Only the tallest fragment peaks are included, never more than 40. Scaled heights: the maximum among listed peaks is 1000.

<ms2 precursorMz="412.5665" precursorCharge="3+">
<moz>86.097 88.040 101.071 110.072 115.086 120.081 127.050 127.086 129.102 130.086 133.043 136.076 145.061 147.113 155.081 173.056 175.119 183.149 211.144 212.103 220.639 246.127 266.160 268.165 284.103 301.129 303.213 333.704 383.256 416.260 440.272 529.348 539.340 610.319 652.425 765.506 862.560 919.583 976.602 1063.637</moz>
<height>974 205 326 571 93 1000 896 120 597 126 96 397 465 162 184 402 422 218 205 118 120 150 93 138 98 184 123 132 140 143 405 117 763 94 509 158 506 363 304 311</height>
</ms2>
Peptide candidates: {"GDSGGPLIVHKR": "firm, 99%"}
Mods: none; Molecular formula: C53H90N18O16; Theoretical neutral mass: 1234.6782 Da; Precursor error: -0.4 ppm; Matched intensity: 63%; Bonds covered: 10 of 11; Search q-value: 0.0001; Taxon: Homo sapiens
Peak identities: 86.097 -> imm. L/I | 88.040 -> imm. D | 110.072 -> imm. H | 127.086 -> int(GP-CO) | 145.061 -> a2 | 155.081 -> int(GP) | 173.056 -> b2 | 175.119 -> y1 | 183.149 -> int(PL-CO) | 211.144 -> int(PL) | 212.103 -> int(GGP) | 220.639 -> y3^2+ | 266.160 -> int(HK) | 268.165 -> int(GPL) | 303.213 -> y2 | 383.256 -> y6^2+ | 440.272 -> y3 | 539.340 -> y4 | 652.425 -> y5 | 765.506 -> y6 | 862.560 -> y7 | 919.583 -> y8 | 976.602 -> y9 | 1063.637 -> y10

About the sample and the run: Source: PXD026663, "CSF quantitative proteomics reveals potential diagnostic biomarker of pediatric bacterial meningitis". The sample originates from Homo sapiens. Sample conditions: material: cerebrospinal fluid. The proteins were cleaved with trypsin. Recorded on Q Exactive. The peak lists were processed by MaxQuant, which moves fragments of known charge to their 1+ m/z.